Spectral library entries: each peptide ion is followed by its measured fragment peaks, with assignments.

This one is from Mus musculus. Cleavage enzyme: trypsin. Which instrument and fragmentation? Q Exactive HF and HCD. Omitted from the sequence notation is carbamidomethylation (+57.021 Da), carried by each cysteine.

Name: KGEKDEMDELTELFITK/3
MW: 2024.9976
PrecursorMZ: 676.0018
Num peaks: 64
120.080 100 imm F
129.102 83 y1-H2O
130.050 6
130.086 28 y1-NH3
136.075 29
147.112 56 y1
157.096 5
158.092 9
159.091 10
159.112 6
173.128 5
175.119 49
183.112 6
187.144 11
197.127 11
199.071 5
199.179 20
200.136 6
201.123 18
215.138 48
217.080 8
229.118 5
231.096 21
243.133 25
245.076 21
248.160 37 y2
260.196 7
261.086 5
261.157 8
288.202 90
304.980 27
344.181 17 int(ELT)
361.242 19 y3
363.172 6
371.690 6
390.200 6 int(ELF)
467.198 9 b8++
484.322 38
491.246 7 int(TELF)
508.314 11 y4
516.311 9
554.295 5
565.753 7
574.267 6
586.316 6
621.392 29 y5
631.329 7
656.372 7
674.343 16
720.353 6
750.438 20 y6
773.412 7
774.408 9
835.381 11
851.482 70 y7
932.450 6
933.407 8 b8
964.562 7 y8
994.454 5
1035.498 6
1045.450 6
1062.447 29 b9
1063.492 39
1107.544 8
Estimated confidence: firm

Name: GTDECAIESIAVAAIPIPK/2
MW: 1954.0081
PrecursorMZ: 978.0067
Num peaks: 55
120.081 30
129.102 23 y1-H2O
130.086 8 y1-NH3
136.075 24
143.117 5
147.112 19 y1
158.092 5
159.091 8
175.118 29
183.113 5 int(SI-H2O)
183.148 8 int(IP-CO)
185.129 4 int(AI)
187.107 5
197.127 6
201.123 15 int(SI)
211.142 7 int(IP)
213.158 5
215.137 4 int(IE-CO)
217.081 5 int(TD)
219.148 4
226.154 5 y2-H2O
227.102 6
227.175 4
232.073 4 int(CA)
240.095 4
243.132 4 int(IE)
244.164 100 y2
245.075 6 int(DE)
247.143 7
261.159 4
274.101 7 b3
298.140 5
302.133 7
304.954 8
329.419 4
373.169 5
376.185 6
403.140 4 b4
454.301 43 y4
495.293 6
498.222 4
616.204 5 b6-H2O
642.341 4
658.364 5
679.331 6
755.427 4
794.369 4
879.572 6 y9
1079.669 6 y11
1092.522 4
1208.714 7 y12
1210.545 4
1278.594 7
1321.819 13 y13
1597.873 4
Estimated confidence: firm